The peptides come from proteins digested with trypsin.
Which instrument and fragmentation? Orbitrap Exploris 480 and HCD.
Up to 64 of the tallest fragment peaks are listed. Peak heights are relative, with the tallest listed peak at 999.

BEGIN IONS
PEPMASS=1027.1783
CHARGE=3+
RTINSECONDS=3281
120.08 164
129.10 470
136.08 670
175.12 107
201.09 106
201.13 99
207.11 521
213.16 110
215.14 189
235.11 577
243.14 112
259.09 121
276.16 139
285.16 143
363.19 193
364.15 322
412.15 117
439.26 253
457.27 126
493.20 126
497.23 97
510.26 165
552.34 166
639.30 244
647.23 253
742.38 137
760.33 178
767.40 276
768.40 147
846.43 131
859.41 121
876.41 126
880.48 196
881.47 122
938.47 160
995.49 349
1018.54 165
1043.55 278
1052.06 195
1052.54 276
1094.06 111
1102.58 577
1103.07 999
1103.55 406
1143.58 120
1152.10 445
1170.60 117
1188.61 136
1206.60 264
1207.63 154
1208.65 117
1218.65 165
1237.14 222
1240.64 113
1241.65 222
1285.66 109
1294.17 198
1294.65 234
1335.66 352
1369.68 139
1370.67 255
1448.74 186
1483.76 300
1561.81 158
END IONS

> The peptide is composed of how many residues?
26 residues in total.

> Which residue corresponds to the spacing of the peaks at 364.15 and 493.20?
Spacing 129.05 -> glutamate (E), residue mass 129.04.

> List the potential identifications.
1) YAEENGLVTINGQELIEYYLKEFSKE [0.99]

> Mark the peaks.
120.08 immonium F
136.08 immonium Y
201.09 internal AE
201.13 internal VT
207.11 a2
213.16 internal LV
215.14 internal TI
235.11 b2
243.14 internal EL
259.09 internal EE
276.16 y2
285.16 internal NGL
363.19 y3
364.15 b3
493.20 b4
510.26 y4
639.30 y5
647.23 b6-NH3
760.33 b7-NH3
767.40 y6
876.41 b8
880.48 y7
938.47 y15++
995.49 y16++
1043.55 y8
1052.06 y17++
1094.06 y18-NH3++
1102.58 y18++
1103.07 y18++ 13C
1143.58 y19-NH3++
1152.10 y19++
1188.61 y9-H2O
1206.60 y9
1208.65 y20++
1237.14 y21++
1285.66 b22++
1294.17 y22++
1335.66 y10
1448.74 y11
1561.81 y12

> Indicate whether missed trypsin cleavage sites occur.
Total missed: 2 (after K21 and K25).

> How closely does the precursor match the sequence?
Compared with the calculated m/z (1027.1764), the error amounts to +1.9 ppm.

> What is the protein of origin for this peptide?
3,4-dihydroxy-2-butanone 4-phosphate synthase (ribB, Q6M0T5, Methanococcus maripaludis), residues 222 to 247.

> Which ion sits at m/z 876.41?
For m/z 876.41, the assignment is b8: the first 8 residues (YAEENGLV), charge 1+.